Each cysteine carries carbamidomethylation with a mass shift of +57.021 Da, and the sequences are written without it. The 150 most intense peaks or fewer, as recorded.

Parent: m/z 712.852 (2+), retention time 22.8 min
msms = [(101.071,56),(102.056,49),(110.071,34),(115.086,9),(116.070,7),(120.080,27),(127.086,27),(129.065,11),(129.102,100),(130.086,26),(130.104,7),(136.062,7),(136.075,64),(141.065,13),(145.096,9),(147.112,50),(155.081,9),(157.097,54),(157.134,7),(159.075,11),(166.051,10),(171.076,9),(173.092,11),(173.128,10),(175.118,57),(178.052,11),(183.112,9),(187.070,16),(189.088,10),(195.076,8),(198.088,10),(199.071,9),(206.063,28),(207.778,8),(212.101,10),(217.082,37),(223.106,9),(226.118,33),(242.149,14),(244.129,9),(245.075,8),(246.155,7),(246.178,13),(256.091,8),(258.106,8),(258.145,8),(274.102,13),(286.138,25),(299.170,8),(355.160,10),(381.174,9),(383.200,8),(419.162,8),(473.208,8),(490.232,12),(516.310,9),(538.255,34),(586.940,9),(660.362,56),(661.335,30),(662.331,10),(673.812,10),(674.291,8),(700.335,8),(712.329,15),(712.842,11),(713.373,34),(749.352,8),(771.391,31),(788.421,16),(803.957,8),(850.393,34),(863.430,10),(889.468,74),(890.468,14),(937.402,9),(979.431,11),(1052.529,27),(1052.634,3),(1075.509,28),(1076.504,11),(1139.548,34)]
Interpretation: VGESYTQGSNGVVK
Confidence: 99%
Next best: none
Modifications: none | Elemental formula: C60H97N17O23 | Intensity explained: 41% | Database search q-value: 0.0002 | Protein match: indole-3-glycerol-phosphate synthase (PHATRDRAFT_48186, B7G698) | Location: 632-645 | Protein's organism: Phaeodactylum tricornutum | Order not shown by the fragments: V1-G2, G8-S9, N10-V12
Annotation: 101.071 imm. Q, 129.102 a2, 130.086 y1-NH3, 130.104 a2 isotope, 136.075 imm. Y, 147.112 y1, 157.097 b2, 246.178 y2, 256.091 internal-GES-H2O, 258.145 a3, 274.102 internal-GES, 286.138 b3, 355.160 b4-H2O, 516.310 y5, 660.362 y7, 771.391 y8-NH3, 788.421 y8, 889.468 y9, 890.468 y9 isotope, 1052.529 y10

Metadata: The specimen is from Phaeodactylum tricornutum. Conditions of this sample: material: cells. The enzyme used for digestion was trypsin. These spectra were measured on Q Exactive Plus.